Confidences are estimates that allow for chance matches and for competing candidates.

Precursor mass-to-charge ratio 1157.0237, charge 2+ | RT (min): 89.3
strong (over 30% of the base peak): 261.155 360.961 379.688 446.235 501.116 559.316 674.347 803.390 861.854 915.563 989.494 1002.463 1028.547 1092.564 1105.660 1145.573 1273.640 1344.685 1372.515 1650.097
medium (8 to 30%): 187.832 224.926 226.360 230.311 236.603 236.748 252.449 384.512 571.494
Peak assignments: 261.155 y3 | 446.235 y5 | 559.316 y6 | 674.347 y7 | 803.390 y8 | 989.494 y10 | 1002.463 y24-H2O++ | 1145.573 y12 | 1273.640 y14 | 1344.685 y15
Ranking: {"AGYGSGM[+15.9949]GGGTGAGAGVSVEDIGQGGK": "90%"}
Modifications: oxidation on M7
Elemental formula: C93H149N29O38S
Monoisotopic mass: 2312.0339 Da
Precursor error: -0.5 ppm
Intensity explained: 44%
Backbone bonds with an ion: 9 of 26
Measured neutral mass: 2312.033 Da
Residues the ladder does not order: A1-G12, G14-A15, G16-V17, S18-V19, G23-Q24, G25-K27

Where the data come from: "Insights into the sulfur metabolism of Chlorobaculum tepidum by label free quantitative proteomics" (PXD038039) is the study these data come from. Origin (species): Chlorobaculum tepidum TLS. The sample: material: whole cell lysate; time: 40 hours post incubation. Proteins were subjected to digestion with trypsin. MS2 fragmentation method: HCD.